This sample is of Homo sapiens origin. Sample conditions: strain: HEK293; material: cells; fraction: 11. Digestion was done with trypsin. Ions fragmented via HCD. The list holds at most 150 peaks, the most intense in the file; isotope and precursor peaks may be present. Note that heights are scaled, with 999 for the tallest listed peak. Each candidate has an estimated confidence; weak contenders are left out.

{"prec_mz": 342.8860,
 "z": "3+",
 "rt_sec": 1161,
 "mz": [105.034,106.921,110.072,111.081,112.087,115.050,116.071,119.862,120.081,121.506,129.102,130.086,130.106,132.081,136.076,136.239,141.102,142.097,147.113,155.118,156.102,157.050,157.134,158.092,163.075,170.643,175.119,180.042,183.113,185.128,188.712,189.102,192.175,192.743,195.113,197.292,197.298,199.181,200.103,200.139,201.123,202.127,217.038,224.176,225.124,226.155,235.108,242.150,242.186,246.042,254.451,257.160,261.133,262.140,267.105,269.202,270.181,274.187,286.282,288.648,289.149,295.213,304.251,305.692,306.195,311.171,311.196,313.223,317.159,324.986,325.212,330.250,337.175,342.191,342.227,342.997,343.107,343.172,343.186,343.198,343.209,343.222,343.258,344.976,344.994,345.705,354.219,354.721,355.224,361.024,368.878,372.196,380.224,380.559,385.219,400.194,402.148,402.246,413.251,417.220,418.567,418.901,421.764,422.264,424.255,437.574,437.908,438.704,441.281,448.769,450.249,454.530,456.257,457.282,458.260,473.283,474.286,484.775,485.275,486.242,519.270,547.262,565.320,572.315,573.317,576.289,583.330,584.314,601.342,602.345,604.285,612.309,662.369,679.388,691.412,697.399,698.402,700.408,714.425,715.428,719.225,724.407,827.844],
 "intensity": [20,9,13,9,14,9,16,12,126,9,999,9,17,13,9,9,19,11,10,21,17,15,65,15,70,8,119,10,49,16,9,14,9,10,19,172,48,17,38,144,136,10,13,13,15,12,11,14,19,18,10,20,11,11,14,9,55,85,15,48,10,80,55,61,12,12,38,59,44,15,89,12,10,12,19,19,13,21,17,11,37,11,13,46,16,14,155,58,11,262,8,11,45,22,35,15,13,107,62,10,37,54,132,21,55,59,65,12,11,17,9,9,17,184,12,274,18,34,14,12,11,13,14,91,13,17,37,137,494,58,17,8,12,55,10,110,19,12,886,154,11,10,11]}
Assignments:
- 175.119: y1 +R
- 274.187: y2 +V
- 402.246: y3 +Q
- 473.283: y4 +A
- 601.342: y5 +Q
- 714.425: y6 +L
- 421.764: y7++ +K
- 457.282: y8++ +A
- 185.128: b2 +LA
- 313.223: b3 +K
- 158.092: y1-NH3
- 257.160: y2-NH3
- 385.219: y3-NH3
- 456.257: y4-NH3
- 584.314: y5-NH3
- 697.399: y6-NH3
- 413.251: y7-NH3++
- 448.769: y8-NH3++
- 295.213: b3-H2O
- 157.134: a2
- 200.103: internal QA
- 200.139: internal AK
- 242.150: internal LQ
- 242.186: internal KL
- 441.281: internal AKLQ
- 112.087: Imm-R-NH3
- 422.264: y7++ iso1
- 474.286: y4 iso1
- 602.345: y5 iso1
- 698.402: y6-NH3 iso1
- 715.428: y6 iso1
Putative IDs:
1) LAKLQAQVR | very high
Formula: C45H83N15O12; Calculated monoisotopic mass: 1025.6346 Da; Mass error: +1.6 ppm; Explained intensity: 45%; Bond coverage: 8 of 8; Precursor neutral mass: 1025.636 Da; Residues whose order the peaks leave open: none